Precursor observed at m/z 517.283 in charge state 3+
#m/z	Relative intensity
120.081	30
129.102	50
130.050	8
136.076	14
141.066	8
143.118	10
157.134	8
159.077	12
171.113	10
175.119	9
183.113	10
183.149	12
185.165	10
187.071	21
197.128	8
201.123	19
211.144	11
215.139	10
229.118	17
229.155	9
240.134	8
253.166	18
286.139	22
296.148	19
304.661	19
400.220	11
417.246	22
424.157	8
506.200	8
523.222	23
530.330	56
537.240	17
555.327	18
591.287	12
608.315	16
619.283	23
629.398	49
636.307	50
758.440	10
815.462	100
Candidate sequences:
  VGHDNLVGEVIRIE	0.99
Modifications: none | Chemical formula: C67H112N20O22 | Theoretical neutral mass: 1548.8260 Da | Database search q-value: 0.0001 | Neutral mass: 1548.827 Da | Cleavage: one end was not made by the enzyme
Peaks accounted for: a2 (129.10) | y1-H2O (130.05) | GE-CO internal (159.08) | GE internal (187.07) | EV-CO internal (201.12) | EV internal (229.12) | VGE internal (286.14) | y3-NH3 (400.22) | y3 (417.25) | GHDN internal (424.16) | b5-NH3 (506.20) | b5 (523.22) | y4 (530.33) | a6 (608.32) | b6-NH3 (619.28) | y5 (629.40) | b6 (636.31) | y6 (758.44) | y7 (815.46)

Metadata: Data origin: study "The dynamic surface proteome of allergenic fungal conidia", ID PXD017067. Sample details: organism: Alternaria alternata; material: resting conidia. The proteins were cleaved with trypsin. Instrument = Q Exactive.